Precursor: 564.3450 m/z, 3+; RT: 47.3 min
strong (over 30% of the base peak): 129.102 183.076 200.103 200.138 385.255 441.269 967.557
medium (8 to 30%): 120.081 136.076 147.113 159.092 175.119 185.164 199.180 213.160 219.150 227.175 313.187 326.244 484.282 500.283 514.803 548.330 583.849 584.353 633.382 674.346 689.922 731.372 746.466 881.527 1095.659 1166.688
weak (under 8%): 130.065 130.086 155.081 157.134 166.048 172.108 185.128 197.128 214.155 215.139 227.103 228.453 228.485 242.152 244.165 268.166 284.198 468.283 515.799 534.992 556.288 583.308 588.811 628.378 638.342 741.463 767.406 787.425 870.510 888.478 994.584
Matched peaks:
967.56 y8
200.10 b2
385.26 y3
183.08 b2-NH3
200.14 internal-AK
484.28 y8++
689.92 y12++
227.18 internal-IL
175.12 y1
633.38 y11++
313.19 b3
746.47 y13++
1166.69 y10
548.33 y9++
584.35 y10++ isotope
583.85 y10++
199.18 internal-IL-CO
500.28 y4
326.24 internal-ILV
213.16 internal-LV
1095.66 y9
185.16 internal-LV-CO
741.46 y6
870.51 y7
583.31 internal-PELKD
628.38 y5
227.10 internal-PE
172.11 a2
284.20 internal-LVA
214.16 internal-QI-CO
242.15 internal-QI
468.28 internal-KPEL
Call: AQILVAKPELKDPIR
Chance of being right: 99%
Runners-up: -
Calculated monoisotopic mass: 1690.0141 Da | Error: -0.6 ppm | Intensity explained: 64% | Bonds covered: 12 of 14 | Taxon: Homo sapiens | Neutral mass: 1690.013 Da | Order not shown by the fragments: A1-Q2, P13-I14

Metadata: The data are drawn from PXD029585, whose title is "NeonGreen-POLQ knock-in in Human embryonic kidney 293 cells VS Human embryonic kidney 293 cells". The sample comes from Homo sapiens. Experimental condition: strain: HEK-293T; material: nuclear extract; extract: mNeonGreen-Trap immunoprecipitation. Cleavage enzyme: trypsin. The fragmentation method was HCD, and the measurements were made on Orbitrap Exploris 480.